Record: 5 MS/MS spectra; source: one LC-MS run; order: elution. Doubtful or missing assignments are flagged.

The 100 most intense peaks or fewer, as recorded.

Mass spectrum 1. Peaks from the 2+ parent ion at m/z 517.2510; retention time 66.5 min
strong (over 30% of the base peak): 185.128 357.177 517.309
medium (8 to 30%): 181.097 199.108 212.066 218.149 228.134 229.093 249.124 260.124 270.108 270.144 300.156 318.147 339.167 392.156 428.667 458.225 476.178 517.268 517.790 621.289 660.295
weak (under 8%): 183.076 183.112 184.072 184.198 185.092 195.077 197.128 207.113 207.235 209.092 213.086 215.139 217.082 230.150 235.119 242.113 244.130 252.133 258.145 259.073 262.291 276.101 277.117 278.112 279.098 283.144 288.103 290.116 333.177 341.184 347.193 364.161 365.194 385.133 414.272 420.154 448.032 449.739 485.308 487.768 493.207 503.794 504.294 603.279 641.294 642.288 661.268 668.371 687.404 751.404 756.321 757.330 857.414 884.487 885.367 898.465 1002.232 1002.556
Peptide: ALNNYTPT(-18.01)AS (confidence 55%); else ALNNYTPTAS(-18.01) (confidence 25%); else ALNNYT(-18.01)PTAS (confidence 5%)
Peak assignments, assuming the first:
357.177 y4
185.128 b2
458.225 y5
260.124 y3
339.167 y4-H2O
392.156 int NNY
660.295 b6-NH3
621.289 y6
252.133 int PT(-18.01)A
493.207 int NNYT
857.414 b8
242.113 y3-H2O
603.279 y6-H2O

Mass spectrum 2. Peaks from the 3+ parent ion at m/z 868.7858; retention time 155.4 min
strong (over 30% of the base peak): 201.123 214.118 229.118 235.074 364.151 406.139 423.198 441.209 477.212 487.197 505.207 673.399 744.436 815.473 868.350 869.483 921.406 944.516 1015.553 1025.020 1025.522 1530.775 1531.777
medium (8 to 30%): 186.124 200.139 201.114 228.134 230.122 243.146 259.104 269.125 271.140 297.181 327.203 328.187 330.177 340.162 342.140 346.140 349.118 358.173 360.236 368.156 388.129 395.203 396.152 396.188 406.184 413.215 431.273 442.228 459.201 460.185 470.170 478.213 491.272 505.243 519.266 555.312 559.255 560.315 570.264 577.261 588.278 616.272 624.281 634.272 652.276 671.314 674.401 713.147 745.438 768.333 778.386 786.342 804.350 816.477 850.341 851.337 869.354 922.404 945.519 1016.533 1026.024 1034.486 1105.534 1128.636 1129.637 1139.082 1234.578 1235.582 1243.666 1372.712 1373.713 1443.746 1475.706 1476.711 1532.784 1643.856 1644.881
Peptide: DLVNLPGNHLSAEDLAEAAIEAGKR picked at isotope +1 (confidence 98%)
Backbone bonds with an ion: 18 of 24 | Stretches of unproven order: D1-L2, P6-H9, G23-R25
Peak assignments:
201.123 a2
229.118 b2
1530.775 y15
815.473 y8
1025.522 y20++ 13C
744.436 y7
673.399 y6
1015.553 y10
944.516 y9
1025.020 y20++
1531.777 y15 13C
431.273 y4
328.187 b3
560.315 y5
1443.746 y14
519.266 int PGNHL
1128.636 y11
945.519 y9 13C
442.228 b4
406.184 int PGNH
555.312 b5
1643.856 y16
1372.712 y13
816.477 y8 13C
745.438 y7 13C
1243.666 y12
1532.784 y15 13C2
1129.637 y11 13C
1475.706 b14
1373.713 y13 13C
1026.024 y20++ 13C2
360.236 y3
327.203 int LVN
674.401 y6 13C
1476.711 b14 13C
269.125 int PGN
230.122 b2 13C

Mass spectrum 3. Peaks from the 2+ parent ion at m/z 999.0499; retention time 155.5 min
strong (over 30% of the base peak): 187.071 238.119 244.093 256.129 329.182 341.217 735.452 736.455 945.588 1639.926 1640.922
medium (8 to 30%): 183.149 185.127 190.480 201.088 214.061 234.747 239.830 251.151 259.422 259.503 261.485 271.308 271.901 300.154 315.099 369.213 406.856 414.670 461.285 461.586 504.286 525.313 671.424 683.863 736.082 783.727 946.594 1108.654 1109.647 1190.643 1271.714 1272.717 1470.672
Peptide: DAGIPSAIYYPIPLHLQK picked at isotope +1 (confidence 90%)
Backbone bonds with an ion: 8 of 17 | Stretches of unproven order: D1-A2, P5-I8, P11-I12, P13-L14, H15-K18
Peak assignments:
735.452 y6
244.093 b3
256.129 int PSA
945.588 y8
187.071 b2
238.119 int PSA-H2O
736.455 y6 13C
1640.922 y14 13C
1639.926 y14
1272.717 y10 13C
525.313 y4
461.285 int IPLH
369.213 int IPSA
671.424 int PIPLHL
946.594 y8 13C
1271.714 y10
1108.654 y9
251.151 int LH
185.127 int AI

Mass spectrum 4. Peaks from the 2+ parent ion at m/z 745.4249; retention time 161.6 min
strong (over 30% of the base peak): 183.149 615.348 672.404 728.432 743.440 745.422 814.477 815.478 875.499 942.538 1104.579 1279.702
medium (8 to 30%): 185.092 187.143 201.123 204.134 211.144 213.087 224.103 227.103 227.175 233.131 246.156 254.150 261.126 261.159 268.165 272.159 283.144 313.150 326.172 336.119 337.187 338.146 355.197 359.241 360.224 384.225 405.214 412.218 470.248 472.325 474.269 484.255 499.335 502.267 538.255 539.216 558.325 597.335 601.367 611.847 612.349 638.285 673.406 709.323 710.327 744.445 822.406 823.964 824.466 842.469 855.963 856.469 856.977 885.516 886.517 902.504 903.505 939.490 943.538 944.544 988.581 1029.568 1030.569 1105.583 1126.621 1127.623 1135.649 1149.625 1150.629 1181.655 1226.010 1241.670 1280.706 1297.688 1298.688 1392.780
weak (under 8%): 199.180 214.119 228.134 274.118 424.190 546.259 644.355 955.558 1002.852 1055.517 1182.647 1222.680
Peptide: PIGSFIFLGPTGVGK (confidence 99%)
Backbone bonds with an ion: 12 of 14 | Stretches of unproven order: G12-V13, G14-K15
Peak assignments:
183.149 a2
745.422 precursor++
615.348 b6
1279.702 y13
875.499 b8
728.432 y8
558.325 y6
204.134 y2
211.144 b2
1029.568 b10
988.581 y10
1135.649 y11
268.165 b3
611.847 y12++
612.349 y12++ 13C
355.197 b4
1030.569 b10 13C
1280.706 y13 13C
484.255 b5-H2O
1392.780 y14
337.187 b4-H2O
412.218 int PTGVG
360.224 y4
502.267 b5
313.150 int GPTG
474.269 a5
597.335 b6-H2O
405.214 int IGSF
1222.680 y12
214.119 int GVG

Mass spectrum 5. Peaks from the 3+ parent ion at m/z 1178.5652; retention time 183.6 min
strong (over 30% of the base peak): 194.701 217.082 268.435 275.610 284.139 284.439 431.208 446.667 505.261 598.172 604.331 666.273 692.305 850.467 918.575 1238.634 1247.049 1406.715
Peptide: TSVSEYWGGDIPWFSVVDTPASSDVFVVQTEK picked at isotope +1 (confidence 60%); else none of these (confidence 40%)
Peak assignments:
1238.634 y11
505.261 y4
1406.715 y13
850.467 y7
604.331 y5
431.208 int PWF

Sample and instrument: Origin (species): Chlorobaculum tepidum TLS. Recorded for this sample: material: whole cell lysate; time: 40 hours post incubation. For digestion, trypsin was used. Peptide fragmentation: HCD.